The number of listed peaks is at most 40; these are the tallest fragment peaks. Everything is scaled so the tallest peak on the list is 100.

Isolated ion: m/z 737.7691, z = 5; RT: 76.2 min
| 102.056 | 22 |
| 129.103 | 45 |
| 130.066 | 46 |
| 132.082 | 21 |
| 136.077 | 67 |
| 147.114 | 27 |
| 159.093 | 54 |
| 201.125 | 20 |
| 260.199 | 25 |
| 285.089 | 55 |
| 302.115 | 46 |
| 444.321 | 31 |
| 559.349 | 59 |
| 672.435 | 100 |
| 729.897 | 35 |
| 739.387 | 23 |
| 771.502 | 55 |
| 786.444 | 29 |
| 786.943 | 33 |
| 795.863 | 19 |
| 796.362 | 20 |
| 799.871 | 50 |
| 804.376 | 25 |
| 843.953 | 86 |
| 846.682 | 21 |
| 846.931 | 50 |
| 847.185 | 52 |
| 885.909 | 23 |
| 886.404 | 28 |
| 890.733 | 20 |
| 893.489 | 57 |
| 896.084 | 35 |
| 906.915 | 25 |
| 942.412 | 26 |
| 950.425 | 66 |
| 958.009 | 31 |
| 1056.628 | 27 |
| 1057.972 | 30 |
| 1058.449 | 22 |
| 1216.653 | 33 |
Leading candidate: WDPDKAGDKPHMQTYEVDLNKC(cam)GPMVLDALIK
Posterior probability: 99%
Also possible: none found
Modifications: carbamidomethylation on C22
Share of listed intensity explained: 70%
Backbone bonds with an ion: 16 of 31
Observed mass: 3683.809 Da
Fragment assignments:
y1: 147.114
y2: 260.199
y4: 444.321
y5: 559.349
y6: 672.435
y7: 771.502
y10: 1056.628
y11: 1216.653
y13++: 729.897
y14++: 786.444
y15++: 843.953
y16++: 893.489
y17++: 958.009
b2: 302.115
b14++: 804.376
b15++: 885.909
b16++: 950.425
b23+++: 896.084
y1-H2O: 129.103
b14-NH3++: 795.863
Imm-E: 102.056
Imm-Y: 136.077
Imm-W: 159.093
y14++ 13C: 786.943
b14-NH3++ 13C: 796.362
b15++ 13C: 886.404

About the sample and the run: The analysed material came from Homo sapiens. Enzymatic digestion was performed using trypsin. Fragmentation was carried out by HCD.